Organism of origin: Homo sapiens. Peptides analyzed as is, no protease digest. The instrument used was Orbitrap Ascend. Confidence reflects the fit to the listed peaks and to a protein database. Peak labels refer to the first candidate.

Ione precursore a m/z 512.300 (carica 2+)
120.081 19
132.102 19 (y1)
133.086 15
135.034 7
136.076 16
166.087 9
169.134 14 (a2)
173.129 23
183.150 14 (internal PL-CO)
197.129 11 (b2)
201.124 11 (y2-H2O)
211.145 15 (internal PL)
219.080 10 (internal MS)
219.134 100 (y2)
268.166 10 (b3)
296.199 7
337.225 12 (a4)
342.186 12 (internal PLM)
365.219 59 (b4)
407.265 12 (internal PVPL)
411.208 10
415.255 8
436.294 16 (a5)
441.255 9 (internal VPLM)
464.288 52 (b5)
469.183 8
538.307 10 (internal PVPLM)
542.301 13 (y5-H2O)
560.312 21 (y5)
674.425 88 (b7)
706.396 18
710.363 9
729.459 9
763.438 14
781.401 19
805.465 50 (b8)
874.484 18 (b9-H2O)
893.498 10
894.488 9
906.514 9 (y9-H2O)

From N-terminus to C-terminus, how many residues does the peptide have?
Its length is 10 residues.

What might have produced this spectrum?
VPAPVPLMSL, confident

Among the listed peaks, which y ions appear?
y1, y2 and y5.

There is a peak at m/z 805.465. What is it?
For m/z 805.465, the assignment is b8: the first 8 residues (VPAPVPLM), charge 1+.

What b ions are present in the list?
b2, b3, b4, b5, b7 and b8.